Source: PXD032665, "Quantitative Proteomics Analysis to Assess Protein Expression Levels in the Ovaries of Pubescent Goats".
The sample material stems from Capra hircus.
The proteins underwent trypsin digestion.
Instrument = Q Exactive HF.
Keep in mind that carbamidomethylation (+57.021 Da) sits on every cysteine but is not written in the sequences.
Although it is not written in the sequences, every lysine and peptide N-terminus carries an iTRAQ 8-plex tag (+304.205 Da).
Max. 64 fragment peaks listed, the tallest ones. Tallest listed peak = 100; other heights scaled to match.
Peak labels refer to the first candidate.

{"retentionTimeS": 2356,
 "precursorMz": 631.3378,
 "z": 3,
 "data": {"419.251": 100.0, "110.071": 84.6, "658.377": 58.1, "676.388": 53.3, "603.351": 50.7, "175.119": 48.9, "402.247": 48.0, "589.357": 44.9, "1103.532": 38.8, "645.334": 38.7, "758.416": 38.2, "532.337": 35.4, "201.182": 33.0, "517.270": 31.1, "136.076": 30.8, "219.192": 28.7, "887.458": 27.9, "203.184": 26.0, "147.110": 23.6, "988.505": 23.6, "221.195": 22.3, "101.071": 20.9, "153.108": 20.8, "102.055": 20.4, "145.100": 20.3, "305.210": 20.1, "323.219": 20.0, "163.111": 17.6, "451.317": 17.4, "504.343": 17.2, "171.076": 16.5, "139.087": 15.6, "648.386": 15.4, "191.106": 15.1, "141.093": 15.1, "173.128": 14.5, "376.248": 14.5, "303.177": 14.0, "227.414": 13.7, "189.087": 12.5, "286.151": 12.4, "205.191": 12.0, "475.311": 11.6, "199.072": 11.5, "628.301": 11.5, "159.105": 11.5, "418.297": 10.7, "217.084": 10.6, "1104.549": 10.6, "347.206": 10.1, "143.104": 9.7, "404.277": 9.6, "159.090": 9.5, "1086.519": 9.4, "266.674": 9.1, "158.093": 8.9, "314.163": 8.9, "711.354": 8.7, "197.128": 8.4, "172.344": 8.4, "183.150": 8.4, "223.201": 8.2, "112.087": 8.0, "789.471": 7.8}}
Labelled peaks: {"175.119": "y1 +R", "303.177": "y2 +Q", "402.247": "y3 +V", "517.270": "y4 +D", "645.334": "y5 +Q", "758.416": "y6 +L", "887.458": "y7 +E", "988.505": "y8 +T", "1103.532": "y9 +N[Deamidated]", "419.251": "b1 +N", "532.337": "b2 +L", "589.357": "b3 +G", "676.388": "b4 +S", "789.471": "b5 +I", "158.093": "y1-NH3", "286.151": "y2-NH3", "628.301": "y5-NH3", "314.163": "y5-H2O++", "1086.519": "y9-NH3", "658.377": "b4-H2O", "504.343": "a2", "189.087": "int. N[Deamidated]T-CO", "199.072": "int. N[Deamidated]T-H2O", "217.084": "int. N[Deamidated]T", "101.071": "imm. Q", "102.055": "imm. E", "112.087": "imm. R-NH3", "305.210": "intact tag"}
Hits:
* NLGSIN[Deamidated]TELQDVQR [0.99]
Mods: deamidation on N6; Precursor error: -2.0 ppm; Share of listed intensity explained: 54%; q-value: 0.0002; Protein match: Vesicle-trafficking protein SEC22b (SEC22B, A0A8C2NFH2); Residues: 134-147; Organism: Capra hircus; Residues the ladder does not order: none